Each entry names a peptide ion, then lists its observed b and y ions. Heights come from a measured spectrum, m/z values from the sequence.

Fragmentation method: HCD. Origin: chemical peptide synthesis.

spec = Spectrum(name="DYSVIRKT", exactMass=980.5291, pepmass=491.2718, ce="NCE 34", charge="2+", mz_values=[120.066,248.160,279.098,308.711,352.227,366.130,404.262,433.758,465.198,517.346,616.414,703.446,734.383,862.478,866.509], intensity_values=[11,4,23,3,21,12,11,14,1,37,28,100,3,2,1], annotation=["y1","y2","b2","y5²⁺","y6²⁺","b3","y3","y7²⁺","b4","y4","y5","y6","b6","b7","y7"])

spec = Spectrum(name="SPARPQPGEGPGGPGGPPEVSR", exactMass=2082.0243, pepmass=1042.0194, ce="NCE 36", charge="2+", mz_values=[175.119,185.092,256.129,262.151,361.219,412.230,637.342,684.367,723.852,741.389,791.416,836.408,895.463,914.458,920.458,949.977,952.485,977.480,1106.559,1131.554,1163.580,1188.576,1342.650,1349.644,1399.671,1446.697,1671.808,1722.819,1908.920], intensity_values=[63,24,15,15,41,62,25,34,21,16,15,21,14,22,53,17,20,26,37,19,100,24,17,15,57,82,86,25,16], annotation=["y1","b2","b3","y2","y3","b4","b6","y6","y16²⁺","y7","b8","y18²⁺","y9","y19²⁺","b9","y20²⁺","y10","b10","y12","b12","y13","b13","b15","y15","b16","y16","y18","b19","b21"])

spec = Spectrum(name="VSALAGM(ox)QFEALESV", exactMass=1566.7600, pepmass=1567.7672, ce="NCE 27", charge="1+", mz_values=[442.266,499.287,646.323,647.325,774.381,794.393,921.450,1050.492,1121.530,1234.614,1310.630,1363.656,1450.688], intensity_values=[9,9,38,7,59,9,63,82,100,53,7,40,8], annotation=["b5","b6","b7","y6","b8","y7","b9","b10","b11","b12","y12","b13","b14"])

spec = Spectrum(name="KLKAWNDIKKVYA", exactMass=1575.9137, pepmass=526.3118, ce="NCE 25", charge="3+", mz_values=[242.186,253.118,361.234,418.747,428.737,485.279,608.377,662.909,668.375,724.917,744.440,856.468], intensity_values=[12,56,100,11,12,13,22,33,40,55,20,50], annotation=["b2","y2","y6²⁺","y7²⁺","b7²⁺","b8²⁺","y5","b11²⁺","y11²⁺","y12²⁺","b12²⁺","b7"])

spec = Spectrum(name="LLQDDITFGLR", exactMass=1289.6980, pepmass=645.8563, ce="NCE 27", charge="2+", mz_values=[175.119,227.175,288.203,345.224,353.716,355.234,411.229,470.261,492.293,532.772,585.288,589.314,593.341,698.372,706.425,799.420,821.452,936.479,946.488,1003.509,1064.537,1116.594,1177.621], intensity_values=[7,46,3,21,1,16,1,5,24,61,9,25,60,3,21,2,27,82,1,1,100,1,7], annotation=["y1","b2","y2","y3","y6²⁺","b3","y7²⁺","b4","y4","y9²⁺","b5","y10²⁺","y5","b6","y6","b7","y7","y8","b8","b9","y9","b10","y10"])

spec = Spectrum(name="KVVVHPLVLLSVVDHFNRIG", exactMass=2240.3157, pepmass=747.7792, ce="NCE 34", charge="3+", mz_values=[189.123,228.171,282.187,327.239,345.224,372.201,387.255,426.307,436.789,459.267,479.249,493.331,563.366,572.299,593.390,606.336,628.841,685.383,743.395,839.986,858.422,872.572,908.515,957.490,985.656,1007.583,1056.558,1143.591,1256.675], intensity_values=[69,18,13,23,16,41,31,14,51,21,14,31,52,18,10,52,13,38,100,63,71,16,29,55,15,9,21,57,20], annotation=["y2","b2","b5²⁺","b3","y3","y6²⁺","b7²⁺","b4","b8²⁺","y4","y8²⁺","b9²⁺","b5","y10²⁺","b11²⁺","y5","y11²⁺","y12²⁺","y6","y15²⁺","y7","b8","y16²⁺","y8","b9","y18²⁺","y9","y10","y11"])